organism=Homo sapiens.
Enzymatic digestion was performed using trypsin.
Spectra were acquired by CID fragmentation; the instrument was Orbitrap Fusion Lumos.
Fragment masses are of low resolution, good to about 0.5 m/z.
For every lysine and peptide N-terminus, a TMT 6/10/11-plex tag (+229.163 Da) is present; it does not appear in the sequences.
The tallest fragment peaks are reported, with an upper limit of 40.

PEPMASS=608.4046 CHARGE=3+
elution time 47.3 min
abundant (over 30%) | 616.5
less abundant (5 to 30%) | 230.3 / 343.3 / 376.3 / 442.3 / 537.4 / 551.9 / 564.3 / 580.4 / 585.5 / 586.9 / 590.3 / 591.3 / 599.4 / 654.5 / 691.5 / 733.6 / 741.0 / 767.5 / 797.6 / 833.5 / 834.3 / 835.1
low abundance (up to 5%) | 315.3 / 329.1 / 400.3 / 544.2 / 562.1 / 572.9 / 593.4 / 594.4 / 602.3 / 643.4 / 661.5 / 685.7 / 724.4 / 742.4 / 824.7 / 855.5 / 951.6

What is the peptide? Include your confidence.
LVPDLLAIVQRK (prob. 99%)

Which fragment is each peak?
b1 343.3 | y1 376.3 | b2 442.3 | y8 2+ 585.5 | b4 654.5 | y10 2+ 691.5 | y11 2+ 741.0 | b5 767.5 | b7 951.6

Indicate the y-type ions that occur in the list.
y1, y8, y10 and y11.